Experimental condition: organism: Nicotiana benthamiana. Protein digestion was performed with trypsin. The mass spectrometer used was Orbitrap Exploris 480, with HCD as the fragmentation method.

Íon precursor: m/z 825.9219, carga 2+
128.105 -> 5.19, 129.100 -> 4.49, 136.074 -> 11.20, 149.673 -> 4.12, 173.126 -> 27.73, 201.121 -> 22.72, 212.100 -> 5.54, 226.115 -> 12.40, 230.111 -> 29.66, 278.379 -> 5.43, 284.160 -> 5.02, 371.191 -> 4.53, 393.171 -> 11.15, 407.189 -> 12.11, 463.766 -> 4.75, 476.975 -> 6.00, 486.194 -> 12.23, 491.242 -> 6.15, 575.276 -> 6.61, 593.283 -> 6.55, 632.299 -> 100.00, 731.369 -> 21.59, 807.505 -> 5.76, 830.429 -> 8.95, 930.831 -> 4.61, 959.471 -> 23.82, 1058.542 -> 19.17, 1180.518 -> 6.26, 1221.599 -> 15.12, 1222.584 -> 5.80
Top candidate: SITQYVEVVPQMEK (99%)
Molecular formula: C73H119N17O24S | Calculated monoisotopic mass: 1649.8335 Da | Mass error: -2.5 ppm | Share of listed intensity explained: 87% | Backbone bonds with an ion: 8 of 13 | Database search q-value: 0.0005 | Residues whose order the peaks leave open: S1-I2, T3-Q4, P10-Q11, M12-K14
Fragment annotation:
128.105 -> 5.19 [n/a], 129.100 -> 4.49 [y1-H2O], 136.074 -> 11.20 [Y immonium], 149.673 -> 4.12 [n/a], 173.126 -> 27.73 [a2], 201.121 -> 22.72 [b2], 212.100 -> 5.54 [int(TQ-H2O)], 226.115 -> 12.40 [int(PQ)], 230.111 -> 29.66 [int(TQ)], 278.379 -> 5.43 [n/a], 284.160 -> 5.02 [b3-H2O], 371.191 -> 4.53 [n/a], 393.171 -> 11.15 [int(TQY)], 407.189 -> 12.11 [y3], 463.766 -> 4.75 [n/a], 476.975 -> 6.00 [n/a], 486.194 -> 12.23 [int(PQME)], 491.242 -> 6.15 [int(YVEV)], 575.276 -> 6.61 [b5-H2O], 593.283 -> 6.55 [b5], 632.299 -> 100.00 [y5], 731.369 -> 21.59 [y6], 807.505 -> 5.76 [n/a], 830.429 -> 8.95 [y7], 930.831 -> 4.61 [n/a], 959.471 -> 23.82 [y8], 1058.542 -> 19.17 [y9], 1180.518 -> 6.26 [n/a], 1221.599 -> 15.12 [y10], 1222.584 -> 5.80 [n/a]